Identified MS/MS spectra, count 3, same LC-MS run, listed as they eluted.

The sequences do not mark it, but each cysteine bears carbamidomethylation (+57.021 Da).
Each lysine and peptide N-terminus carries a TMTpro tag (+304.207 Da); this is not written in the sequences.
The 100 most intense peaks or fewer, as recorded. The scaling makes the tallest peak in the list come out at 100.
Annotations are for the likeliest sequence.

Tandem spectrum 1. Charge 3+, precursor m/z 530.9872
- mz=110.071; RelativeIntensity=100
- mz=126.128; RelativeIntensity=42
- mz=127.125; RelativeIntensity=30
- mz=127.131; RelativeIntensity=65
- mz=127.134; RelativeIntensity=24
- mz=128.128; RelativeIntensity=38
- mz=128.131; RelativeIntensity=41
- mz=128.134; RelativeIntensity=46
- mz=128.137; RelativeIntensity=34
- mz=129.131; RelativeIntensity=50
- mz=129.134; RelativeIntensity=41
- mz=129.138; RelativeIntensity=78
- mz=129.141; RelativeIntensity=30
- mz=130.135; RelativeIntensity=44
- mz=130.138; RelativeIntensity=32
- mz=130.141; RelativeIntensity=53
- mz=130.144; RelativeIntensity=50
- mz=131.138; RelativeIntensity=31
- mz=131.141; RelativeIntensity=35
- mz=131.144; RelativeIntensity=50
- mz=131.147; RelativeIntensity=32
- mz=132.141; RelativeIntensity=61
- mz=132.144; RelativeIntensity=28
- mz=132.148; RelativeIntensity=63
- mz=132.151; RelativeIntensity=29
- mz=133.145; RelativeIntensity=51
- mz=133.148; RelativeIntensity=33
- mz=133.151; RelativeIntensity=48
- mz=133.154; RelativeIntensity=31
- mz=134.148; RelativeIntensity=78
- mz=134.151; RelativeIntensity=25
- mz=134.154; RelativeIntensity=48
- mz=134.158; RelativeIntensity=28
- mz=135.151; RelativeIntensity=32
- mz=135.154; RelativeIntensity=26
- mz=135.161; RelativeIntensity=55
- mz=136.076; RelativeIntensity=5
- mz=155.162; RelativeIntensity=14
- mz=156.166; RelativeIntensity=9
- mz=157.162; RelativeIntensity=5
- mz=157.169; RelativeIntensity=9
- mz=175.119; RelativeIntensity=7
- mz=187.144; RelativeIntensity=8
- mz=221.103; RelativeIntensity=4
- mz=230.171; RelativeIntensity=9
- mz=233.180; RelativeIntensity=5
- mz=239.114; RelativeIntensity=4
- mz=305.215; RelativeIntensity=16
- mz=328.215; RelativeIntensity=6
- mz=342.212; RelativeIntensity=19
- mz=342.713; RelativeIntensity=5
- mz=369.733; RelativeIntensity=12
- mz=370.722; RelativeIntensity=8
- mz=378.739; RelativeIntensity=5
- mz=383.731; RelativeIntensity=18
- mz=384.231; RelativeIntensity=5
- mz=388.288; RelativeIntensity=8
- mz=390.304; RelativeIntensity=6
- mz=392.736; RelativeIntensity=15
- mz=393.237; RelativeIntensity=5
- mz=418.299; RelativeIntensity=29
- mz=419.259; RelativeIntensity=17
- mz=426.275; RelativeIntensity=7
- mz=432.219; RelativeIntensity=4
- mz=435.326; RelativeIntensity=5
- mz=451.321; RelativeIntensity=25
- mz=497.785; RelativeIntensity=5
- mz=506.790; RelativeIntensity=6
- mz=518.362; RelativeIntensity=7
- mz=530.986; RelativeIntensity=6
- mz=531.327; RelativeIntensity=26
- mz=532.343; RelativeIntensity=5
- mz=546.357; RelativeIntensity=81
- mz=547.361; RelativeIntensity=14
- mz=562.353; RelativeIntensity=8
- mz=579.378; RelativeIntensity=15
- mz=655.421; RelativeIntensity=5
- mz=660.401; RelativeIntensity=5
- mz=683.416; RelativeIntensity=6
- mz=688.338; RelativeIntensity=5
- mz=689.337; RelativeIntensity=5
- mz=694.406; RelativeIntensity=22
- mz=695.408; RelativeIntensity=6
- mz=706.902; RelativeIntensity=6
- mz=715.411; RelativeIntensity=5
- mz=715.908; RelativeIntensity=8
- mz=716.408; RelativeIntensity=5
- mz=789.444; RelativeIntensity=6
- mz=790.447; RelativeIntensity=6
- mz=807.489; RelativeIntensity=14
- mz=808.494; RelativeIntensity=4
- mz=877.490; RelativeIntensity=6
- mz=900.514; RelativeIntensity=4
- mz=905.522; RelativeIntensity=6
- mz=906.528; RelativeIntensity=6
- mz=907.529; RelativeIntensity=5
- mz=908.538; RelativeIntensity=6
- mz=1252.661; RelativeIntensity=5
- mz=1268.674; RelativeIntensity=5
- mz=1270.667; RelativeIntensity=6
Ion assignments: 110.07 (H immonium), 126.13 (reporter ion), 127.13 (reporter ion), 127.13 (reporter ion), 127.13 (reporter ion), 128.13 (reporter ion), 128.13 (reporter ion), 128.13 (reporter ion), 128.14 (reporter ion), 129.13 (reporter ion), 129.13 (reporter ion), 129.14 (reporter ion), 129.14 (reporter ion), 130.14 (reporter ion), 130.14 (reporter ion), 130.14 (reporter ion), 130.14 (reporter ion), 131.14 (reporter ion), 131.14 (reporter ion), 131.14 (reporter ion), 131.15 (reporter ion), 132.14 (reporter ion), 132.14 (reporter ion), 132.15 (reporter ion), 132.15 (reporter ion), 133.15 (reporter ion), 133.15 (reporter ion), 133.15 (reporter ion), 133.15 (reporter ion), 134.15 (reporter ion), 134.15 (reporter ion), 134.15 (reporter ion), 134.16 (reporter ion), 135.15 (reporter ion), 135.15 (reporter ion), 135.16 (reporter ion), 221.10 (internal-HT-H2O), 239.11 (internal-HT), 305.22 (tag ion), 342.21 (b3^2), 342.71 (b3^2+i), 383.73 (b4-H2O^2), 384.23 (b4-H2O^2+i), 390.30 (a1), 392.74 (b4^2), 393.24 (b4^2+i), 418.30 (b1), 451.32 (y1), 497.79 (b6-H2O^2), 506.79 (b6^2), 518.36 (a2), 530.99 (parent^3), 546.36 (b2), 547.36 (b2+i), 562.35 (y2-NH3), 579.38 (y2), 655.42 (a3), 683.42 (b3), 694.41 (y3), 695.41 (y3+i), 807.49 (y4), 808.49 (y4+i), 908.54 (y5)
Possible identities:
  LQHTLDQK (99%)
Precursor error: +0.7 ppm
Explained intensity: 88%

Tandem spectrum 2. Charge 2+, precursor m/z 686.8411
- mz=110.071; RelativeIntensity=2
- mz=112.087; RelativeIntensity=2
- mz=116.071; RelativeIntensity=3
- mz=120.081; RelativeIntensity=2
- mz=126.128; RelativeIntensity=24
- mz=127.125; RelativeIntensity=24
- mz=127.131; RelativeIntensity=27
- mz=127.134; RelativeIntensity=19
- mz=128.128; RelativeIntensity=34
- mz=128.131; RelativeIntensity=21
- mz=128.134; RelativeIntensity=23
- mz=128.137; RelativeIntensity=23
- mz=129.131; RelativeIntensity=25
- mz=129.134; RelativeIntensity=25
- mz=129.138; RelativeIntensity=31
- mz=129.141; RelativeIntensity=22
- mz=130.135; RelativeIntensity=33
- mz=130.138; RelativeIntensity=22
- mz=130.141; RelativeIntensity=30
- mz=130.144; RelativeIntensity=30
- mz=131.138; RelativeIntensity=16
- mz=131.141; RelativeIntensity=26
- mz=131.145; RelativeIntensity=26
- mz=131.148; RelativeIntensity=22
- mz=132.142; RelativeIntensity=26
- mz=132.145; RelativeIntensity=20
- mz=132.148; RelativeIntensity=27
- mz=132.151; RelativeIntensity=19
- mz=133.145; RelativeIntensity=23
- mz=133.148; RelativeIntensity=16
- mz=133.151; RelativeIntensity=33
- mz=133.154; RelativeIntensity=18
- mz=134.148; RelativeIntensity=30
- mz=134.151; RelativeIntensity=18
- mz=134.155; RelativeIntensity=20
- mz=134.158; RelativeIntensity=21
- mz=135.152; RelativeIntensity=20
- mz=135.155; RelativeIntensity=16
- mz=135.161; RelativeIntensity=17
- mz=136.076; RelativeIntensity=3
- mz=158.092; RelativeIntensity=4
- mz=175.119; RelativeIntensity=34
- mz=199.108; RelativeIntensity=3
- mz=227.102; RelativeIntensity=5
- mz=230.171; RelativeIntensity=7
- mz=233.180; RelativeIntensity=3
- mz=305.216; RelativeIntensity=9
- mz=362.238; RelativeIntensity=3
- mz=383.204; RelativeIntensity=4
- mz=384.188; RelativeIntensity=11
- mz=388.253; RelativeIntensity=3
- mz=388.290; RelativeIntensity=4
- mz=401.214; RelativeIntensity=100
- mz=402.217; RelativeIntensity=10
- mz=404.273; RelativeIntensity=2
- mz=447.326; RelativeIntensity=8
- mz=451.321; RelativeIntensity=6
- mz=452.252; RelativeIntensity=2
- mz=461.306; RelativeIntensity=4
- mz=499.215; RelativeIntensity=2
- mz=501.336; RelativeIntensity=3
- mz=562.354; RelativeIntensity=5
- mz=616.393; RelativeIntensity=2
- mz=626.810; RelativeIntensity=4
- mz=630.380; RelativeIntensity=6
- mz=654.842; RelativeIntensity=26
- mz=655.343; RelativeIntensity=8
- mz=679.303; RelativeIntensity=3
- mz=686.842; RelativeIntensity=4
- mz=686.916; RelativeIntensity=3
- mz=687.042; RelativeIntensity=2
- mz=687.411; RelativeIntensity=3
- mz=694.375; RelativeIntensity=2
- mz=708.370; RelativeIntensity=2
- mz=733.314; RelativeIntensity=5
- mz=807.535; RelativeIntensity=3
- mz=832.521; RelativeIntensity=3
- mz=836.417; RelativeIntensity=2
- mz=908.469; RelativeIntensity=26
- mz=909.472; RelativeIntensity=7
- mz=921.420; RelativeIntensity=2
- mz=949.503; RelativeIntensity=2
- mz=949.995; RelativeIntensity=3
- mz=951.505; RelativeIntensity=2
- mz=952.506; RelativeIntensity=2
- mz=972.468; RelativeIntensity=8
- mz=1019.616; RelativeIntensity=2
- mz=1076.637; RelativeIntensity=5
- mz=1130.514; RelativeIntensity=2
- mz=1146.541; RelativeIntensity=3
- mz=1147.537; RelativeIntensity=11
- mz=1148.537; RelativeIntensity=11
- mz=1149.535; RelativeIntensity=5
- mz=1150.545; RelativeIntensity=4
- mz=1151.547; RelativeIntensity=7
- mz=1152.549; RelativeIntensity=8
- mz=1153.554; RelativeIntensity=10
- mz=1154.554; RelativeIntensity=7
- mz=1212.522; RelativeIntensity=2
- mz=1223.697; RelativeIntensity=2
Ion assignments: 112.09 (R-NH3 immonium), 126.13 (reporter ion), 127.13 (reporter ion), 127.13 (reporter ion), 127.13 (reporter ion), 128.13 (reporter ion), 128.13 (reporter ion), 128.13 (reporter ion), 128.14 (reporter ion), 129.13 (reporter ion), 129.13 (reporter ion), 129.14 (reporter ion), 129.14 (reporter ion), 130.14 (reporter ion), 130.14 (reporter ion), 130.14 (reporter ion), 130.14 (reporter ion), 131.14 (reporter ion), 131.14 (reporter ion), 131.15 (reporter ion), 131.15 (reporter ion), 132.14 (reporter ion), 132.15 (reporter ion), 132.15 (reporter ion), 132.15 (reporter ion), 133.15 (reporter ion), 133.15 (reporter ion), 133.15 (reporter ion), 133.15 (reporter ion), 134.15 (reporter ion), 134.15 (reporter ion), 134.16 (reporter ion), 134.16 (reporter ion), 135.15 (reporter ion), 135.16 (reporter ion), 135.16 (reporter ion), 136.08 (Y immonium), 158.09 (y1-NH3), 175.12 (y1), 305.22 (tag ion), 383.20 (y3-H2O), 384.19 (y3-NH3), 401.21 (y3), 402.22 (y3+i), 452.25 (b1), 499.22 (y4-NH3), 501.34 (b2-CH4SO), 630.38 (b3-CH4SO), 654.84 (parent-CH4SO^2), 655.34 (parent-CH4SO^2+i), 679.30 (y5), 686.84 (parent^2), 694.38 (b3), 908.47 (b5-CH4SO), 909.47 (b5-CH4SO+i), 921.42 (y7), 972.47 (b5)
Possible identities:
  M(+15.99)IEYDPER (99%)
Precursor error: +0.8 ppm
Explained intensity: 86%

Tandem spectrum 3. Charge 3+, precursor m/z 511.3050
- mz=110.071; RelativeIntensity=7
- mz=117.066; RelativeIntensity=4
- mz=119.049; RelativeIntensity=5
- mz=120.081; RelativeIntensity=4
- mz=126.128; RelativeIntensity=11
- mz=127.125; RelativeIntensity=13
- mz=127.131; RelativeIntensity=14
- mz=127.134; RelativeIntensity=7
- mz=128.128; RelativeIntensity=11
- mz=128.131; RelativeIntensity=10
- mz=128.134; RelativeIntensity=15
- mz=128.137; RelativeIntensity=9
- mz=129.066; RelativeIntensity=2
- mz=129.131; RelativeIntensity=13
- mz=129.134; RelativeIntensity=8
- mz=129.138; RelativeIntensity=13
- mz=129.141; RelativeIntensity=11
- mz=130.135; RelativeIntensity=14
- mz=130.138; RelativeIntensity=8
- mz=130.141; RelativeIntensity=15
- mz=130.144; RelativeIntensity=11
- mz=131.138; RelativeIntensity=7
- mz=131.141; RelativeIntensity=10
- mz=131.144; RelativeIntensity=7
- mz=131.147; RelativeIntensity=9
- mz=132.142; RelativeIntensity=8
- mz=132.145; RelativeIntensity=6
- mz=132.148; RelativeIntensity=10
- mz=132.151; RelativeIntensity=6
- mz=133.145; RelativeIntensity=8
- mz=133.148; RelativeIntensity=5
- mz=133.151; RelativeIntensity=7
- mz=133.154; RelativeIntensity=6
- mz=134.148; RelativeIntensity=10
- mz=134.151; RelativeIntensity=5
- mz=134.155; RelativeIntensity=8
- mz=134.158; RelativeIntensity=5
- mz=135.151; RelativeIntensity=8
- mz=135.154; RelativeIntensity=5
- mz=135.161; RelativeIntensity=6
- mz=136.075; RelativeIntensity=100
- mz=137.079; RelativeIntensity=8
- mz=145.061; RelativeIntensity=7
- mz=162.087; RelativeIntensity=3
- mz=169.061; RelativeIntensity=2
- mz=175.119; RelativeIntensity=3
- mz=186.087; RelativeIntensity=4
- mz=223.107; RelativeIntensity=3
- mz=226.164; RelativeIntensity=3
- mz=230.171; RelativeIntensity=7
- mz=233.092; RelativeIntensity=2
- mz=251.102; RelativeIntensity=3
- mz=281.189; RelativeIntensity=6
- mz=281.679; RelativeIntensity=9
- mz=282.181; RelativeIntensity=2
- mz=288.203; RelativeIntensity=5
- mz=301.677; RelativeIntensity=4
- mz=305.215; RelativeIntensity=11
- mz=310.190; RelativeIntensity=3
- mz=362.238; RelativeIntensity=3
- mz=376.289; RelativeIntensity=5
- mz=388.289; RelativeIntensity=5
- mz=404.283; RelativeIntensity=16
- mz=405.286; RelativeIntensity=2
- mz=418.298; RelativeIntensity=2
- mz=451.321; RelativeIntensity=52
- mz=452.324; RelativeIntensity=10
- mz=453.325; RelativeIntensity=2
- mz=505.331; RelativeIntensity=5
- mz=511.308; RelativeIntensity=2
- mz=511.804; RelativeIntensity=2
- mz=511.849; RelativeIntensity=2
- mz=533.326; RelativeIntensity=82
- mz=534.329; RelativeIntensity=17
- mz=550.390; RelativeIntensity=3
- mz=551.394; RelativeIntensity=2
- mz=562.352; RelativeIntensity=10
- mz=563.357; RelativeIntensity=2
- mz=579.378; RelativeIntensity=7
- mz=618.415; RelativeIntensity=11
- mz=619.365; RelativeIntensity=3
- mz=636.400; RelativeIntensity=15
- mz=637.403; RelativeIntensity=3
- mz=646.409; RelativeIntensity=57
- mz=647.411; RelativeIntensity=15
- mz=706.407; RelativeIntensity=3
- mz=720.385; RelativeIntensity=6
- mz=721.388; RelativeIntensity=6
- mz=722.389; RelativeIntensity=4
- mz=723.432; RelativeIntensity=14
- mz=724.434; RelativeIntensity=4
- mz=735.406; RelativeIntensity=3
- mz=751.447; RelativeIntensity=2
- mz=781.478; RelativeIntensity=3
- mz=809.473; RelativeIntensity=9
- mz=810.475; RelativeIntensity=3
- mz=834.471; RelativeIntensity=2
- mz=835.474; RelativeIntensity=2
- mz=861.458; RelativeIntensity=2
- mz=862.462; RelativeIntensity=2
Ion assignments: 117.07 (internal-SG-CO), 126.13 (reporter ion), 127.13 (reporter ion), 127.13 (reporter ion), 127.13 (reporter ion), 128.13 (reporter ion), 128.13 (reporter ion), 128.13 (reporter ion), 128.14 (reporter ion), 129.13 (reporter ion), 129.13 (reporter ion), 129.14 (reporter ion), 129.14 (reporter ion), 130.14 (reporter ion), 130.14 (reporter ion), 130.14 (reporter ion), 130.14 (reporter ion), 131.14 (reporter ion), 131.14 (reporter ion), 131.14 (reporter ion), 131.15 (reporter ion), 132.14 (reporter ion), 132.15 (reporter ion), 132.15 (reporter ion), 132.15 (reporter ion), 133.15 (reporter ion), 133.15 (reporter ion), 133.15 (reporter ion), 133.15 (reporter ion), 134.15 (reporter ion), 134.15 (reporter ion), 134.16 (reporter ion), 134.16 (reporter ion), 135.15 (reporter ion), 135.15 (reporter ion), 135.16 (reporter ion), 136.08 (Y immonium), 137.08 (Y immonium+i), 145.06 (internal-SG), 186.09 (internal-GQ), 223.11 (internal-YS-CO), 226.16 (y1^2), 233.09 (internal-YS-H2O), 251.10 (internal-YS), 281.68 (y2-NH3^2), 282.18 (y2-NH3^2+i), 305.22 (tag ion), 310.19 (y3-NH3^2), 376.29 (a1), 404.28 (b1), 405.29 (b1+i), 451.32 (y1), 452.32 (y1+i), 453.33 (y1+2i), 505.33 (a2), 511.31 (parent^3), 533.33 (b2), 534.33 (b2+i), 562.35 (y2-NH3), 563.36 (y2-NH3+i), 579.38 (y2), 618.42 (a3), 636.40 (y3), 637.40 (y3+i), 646.41 (b3), 647.41 (b3+i), 706.41 (y4-NH3), 723.43 (y4), 724.43 (y4+i), 781.48 (a4), 809.47 (b4), 810.48 (b4+i)
Possible identities:
  VEIYSGQK (99%)
Precursor error: +1.9 ppm
Explained intensity: 89%

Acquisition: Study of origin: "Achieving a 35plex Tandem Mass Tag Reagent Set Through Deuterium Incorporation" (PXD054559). Sampled organism(s): Homo sapiens. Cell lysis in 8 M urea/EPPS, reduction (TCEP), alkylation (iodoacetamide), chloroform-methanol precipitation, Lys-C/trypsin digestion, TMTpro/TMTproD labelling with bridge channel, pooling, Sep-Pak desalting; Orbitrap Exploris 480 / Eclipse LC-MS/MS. Sample details: material: cells. For digestion, trypsin was used. Fragmentation mode: HCD.